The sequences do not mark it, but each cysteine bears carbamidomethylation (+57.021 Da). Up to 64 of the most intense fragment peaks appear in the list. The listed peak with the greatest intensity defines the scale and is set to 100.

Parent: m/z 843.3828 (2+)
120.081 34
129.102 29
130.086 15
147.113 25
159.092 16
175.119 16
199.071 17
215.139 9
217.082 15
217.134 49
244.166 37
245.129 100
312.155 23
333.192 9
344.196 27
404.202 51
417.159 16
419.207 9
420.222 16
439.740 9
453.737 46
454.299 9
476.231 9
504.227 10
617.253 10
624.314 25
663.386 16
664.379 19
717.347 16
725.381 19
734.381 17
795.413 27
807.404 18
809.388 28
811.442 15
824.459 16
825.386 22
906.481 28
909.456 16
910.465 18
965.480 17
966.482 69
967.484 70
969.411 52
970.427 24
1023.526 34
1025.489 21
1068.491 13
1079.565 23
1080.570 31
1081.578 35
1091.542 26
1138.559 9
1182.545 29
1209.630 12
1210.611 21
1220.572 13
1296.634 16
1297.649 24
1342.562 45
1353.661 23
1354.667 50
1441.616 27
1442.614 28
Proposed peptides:
1. PFVCNVCGQGFSWK	99%
Modified residues: only the fixed ones
Calculated monoisotopic mass: 1684.7490 Da
Cleavages seen: 10 of 13
Source protein: Zinc finger protein 337 (ZNF337, Q9Y3M9)
Residues: 655-668
Organism: Homo sapiens
Neutral mass: 1684.751 Da
Order not shown by the fragments: P1-F2, G8-Q9, G10-F11
Assigned peaks:
245.13 → b2
969.41 → y8
217.13 → a2
1342.56 → y11
120.08 → Imm-F
1182.55 → y10
129.10 → y1-18
809.39 → y7
1442.61 → y12 13C
344.20 → b3
1441.62 → y12
624.31 → y5
147.11 → y1
420.22 → y3
159.09 → Imm-W
717.35 → b6
130.09 → y1-17
1068.49 → y9
504.23 → b4
476.23 → a4
333.19 → y2

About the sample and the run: Organism: Homo sapiens. Sample details: strain: U2OS; treatment: hydroxyurea; time: 24 h; extract: His10-SUMO-2 conjugate purification (denaturing). Peptides were generated by digestion with trypsin. Fragmented by HCD.